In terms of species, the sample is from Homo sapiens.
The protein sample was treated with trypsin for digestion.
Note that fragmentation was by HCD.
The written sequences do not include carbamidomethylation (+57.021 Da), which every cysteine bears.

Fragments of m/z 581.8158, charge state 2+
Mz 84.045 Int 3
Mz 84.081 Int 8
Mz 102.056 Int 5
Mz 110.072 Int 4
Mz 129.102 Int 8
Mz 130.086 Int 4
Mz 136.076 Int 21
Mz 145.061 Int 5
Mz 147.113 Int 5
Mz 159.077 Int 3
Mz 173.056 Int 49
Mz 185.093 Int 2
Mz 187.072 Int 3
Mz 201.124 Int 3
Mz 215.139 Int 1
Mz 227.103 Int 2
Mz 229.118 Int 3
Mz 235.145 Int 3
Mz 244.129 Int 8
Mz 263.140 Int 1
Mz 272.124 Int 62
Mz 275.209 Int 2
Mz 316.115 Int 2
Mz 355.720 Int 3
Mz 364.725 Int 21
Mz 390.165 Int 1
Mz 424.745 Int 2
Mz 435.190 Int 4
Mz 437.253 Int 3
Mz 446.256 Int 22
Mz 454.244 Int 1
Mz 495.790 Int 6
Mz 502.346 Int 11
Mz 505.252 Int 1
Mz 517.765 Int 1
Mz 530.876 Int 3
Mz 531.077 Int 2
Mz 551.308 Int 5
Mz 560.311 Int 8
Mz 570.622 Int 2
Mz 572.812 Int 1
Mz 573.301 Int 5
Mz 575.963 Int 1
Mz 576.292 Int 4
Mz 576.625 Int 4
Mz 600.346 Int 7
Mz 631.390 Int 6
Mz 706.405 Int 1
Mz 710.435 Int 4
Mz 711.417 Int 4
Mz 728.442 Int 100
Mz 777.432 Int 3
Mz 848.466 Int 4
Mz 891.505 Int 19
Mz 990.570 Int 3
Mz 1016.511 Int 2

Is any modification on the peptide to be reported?
Yes. Modification list: carbamylation on the N-terminus.

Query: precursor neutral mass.
(m/z − 1.00728) × 2 = 1161.617 Da.

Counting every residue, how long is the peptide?
Length: 9 residues.

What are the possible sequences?
(carb)-EVYPEARKK (0.99)

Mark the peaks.
84.045 E-H2O immonium; 84.081 K-NH3 immonium; 102.056 E immonium; 129.102 y(1)-H2O+; 130.086 y(1)-NH3+; 136.076 Y immonium; 145.061 a(1)+; 147.113 y(1)+; 173.056 b(1)+; 227.103 internal PE; 235.145 internal VY-CO; 244.129 a(2)+; 263.140 internal VY; 272.124 b(2)+; 275.209 y(2)+; 355.720 y(6)-H2O++; 364.725 y(6)++; 390.165 internal YPE; 435.190 b(3)+; 437.253 y(7)-H2O++; 446.256 y(7)++; 454.244 internal PEAR; 495.790 y(8)++; 502.346 y(4)+; 572.812 prec-H2O++; 573.301 prec-NH3++; 631.390 y(5)+; 710.435 y(6)-H2O+; 711.417 y(6)-NH3+; 728.442 y(6)+; 891.505 y(7)+; 990.570 y(8)+; 1016.511 b(8)+

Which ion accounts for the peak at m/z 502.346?
mz=502.346; ion=y(4)+; description=the last 4 residues (ARKK), charge 1+

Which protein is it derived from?
Histone deacetylase complex subunit SAP18 (SAP18, O00422), residues 75 to 83.

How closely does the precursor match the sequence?
With a calculated m/z of 581.8144, the error comes to +2.4 ppm.

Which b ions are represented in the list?
b1, b2, b3 and b8.